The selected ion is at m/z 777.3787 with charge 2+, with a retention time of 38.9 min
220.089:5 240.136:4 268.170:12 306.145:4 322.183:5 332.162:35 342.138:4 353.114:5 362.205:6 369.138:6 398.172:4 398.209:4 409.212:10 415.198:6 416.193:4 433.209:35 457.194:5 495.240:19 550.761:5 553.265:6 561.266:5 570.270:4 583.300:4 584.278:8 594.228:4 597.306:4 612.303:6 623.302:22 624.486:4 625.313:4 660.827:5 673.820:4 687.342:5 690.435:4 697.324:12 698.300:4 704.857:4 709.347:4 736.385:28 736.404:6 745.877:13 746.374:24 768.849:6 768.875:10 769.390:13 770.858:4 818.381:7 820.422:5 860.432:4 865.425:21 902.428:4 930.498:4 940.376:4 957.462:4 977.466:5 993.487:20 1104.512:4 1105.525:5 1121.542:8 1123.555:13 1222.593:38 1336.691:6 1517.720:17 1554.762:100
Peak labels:
m/z 495.240: y5
m/z 623.302: y6 +Q
m/z 736.385: y7 +L
m/z 865.425: y8 +E
m/z 993.487: y9 +Q
m/z 1121.542: y10 +Q
m/z 1222.593: y11 +T
m/z 332.162: b3 +M(ox)AL
m/z 433.209: b4 +T
m/z 561.266: b5 +Q
m/z 818.381: b7 +QE
m/z 1104.512: y10-NH3
m/z 415.198: b4-H2O
m/z 768.875: precursor-NH3^2
Suggested sequence: M(ox)ALTQQELQSSSSK (0.99)
Mods: oxidation on M1; Chemical formula: C62H108N18O26S; Calculated mass: 1552.7403 Da; Precursor mass error: +1.6 ppm; From protein: Probable dolichyl-diphosphooligosaccharide--protein glycosyltransferase subunit ost2 (ost2, O14238); Position in protein: 77-90; Organism: Schizosaccharomyces pombe; Neutral mass: 1552.743 Da; Residues whose order the peaks leave open: M1-L3, S10-K14

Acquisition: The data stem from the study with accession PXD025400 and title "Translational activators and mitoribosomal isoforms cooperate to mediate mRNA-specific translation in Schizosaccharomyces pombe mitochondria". Organism(s): Schizosaccharomyces pombe 927. Sample conditions: material: mitochondria; extract: anti-cMyc immunoprecipitate. The digesting enzyme was trypsin. Acquisition instrument: timsTOF Pro.